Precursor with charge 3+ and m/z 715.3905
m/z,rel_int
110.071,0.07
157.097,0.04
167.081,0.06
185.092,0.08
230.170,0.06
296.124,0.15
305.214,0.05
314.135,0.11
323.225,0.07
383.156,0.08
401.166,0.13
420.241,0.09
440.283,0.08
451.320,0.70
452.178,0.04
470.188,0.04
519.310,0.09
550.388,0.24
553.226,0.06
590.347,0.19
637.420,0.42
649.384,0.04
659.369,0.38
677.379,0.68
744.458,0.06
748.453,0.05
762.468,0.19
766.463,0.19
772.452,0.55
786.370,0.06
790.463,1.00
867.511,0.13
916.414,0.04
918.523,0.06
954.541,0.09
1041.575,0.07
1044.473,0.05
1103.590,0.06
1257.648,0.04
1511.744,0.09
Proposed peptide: (+304.21)-DVASIPSESSTESVK(+304.21) (prob. 99%)
PTMs: a TMTpro tag on the N-terminus and a TMTpro tag on K15 | Calculated monoisotopic mass: 2143.1505 Da | Explained intensity: 87% | Bond coverage: 13 of 14 | Source protein: RING-type E3 ubiquitin transferase (Dzip3, D4A1V8) | Species: Rattus norvegicus | Neutral mass: 2143.150 Da
What each peak is:
| m/z | ion |
|---|---|
| 157.097 | int(PS-CO) |
| 167.081 | int(PS-H2O) |
| 185.092 | int(PS) |
| 296.124 | int(PSE-H2O) |
| 305.214 | intact tag |
| 314.135 | int(PSE) |
| 401.166 | int(PSES) |
| 420.241 | b1 |
| 451.320 | y1 |
| 519.310 | b2 |
| 550.388 | y2 |
| 590.347 | b3 |
| 637.420 | y3 |
| 649.384 | a4 |
| 659.369 | b4-H2O |
| 677.379 | b4 |
| 748.453 | y4-H2O |
| 762.468 | a5 |
| 766.463 | y4 |
| 772.452 | b5-H2O |
| 790.463 | b5 |
| 867.511 | y5 |
| 954.541 | y6 |
| 1041.575 | y7 |
| 1103.590 | b8 |
| 1257.648 | y9 |

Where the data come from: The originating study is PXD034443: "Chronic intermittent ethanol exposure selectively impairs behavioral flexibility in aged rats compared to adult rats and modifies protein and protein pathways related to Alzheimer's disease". Sampled organism(s): Rattus norvegicus. Experimental condition: material: hippocampus; time: young adult (8 weeks old at start); tmt mix: ethanol gavage and water gavage rats; fraction: 17. Proteolysis: trypsin. Instrument used: Q Exactive HF.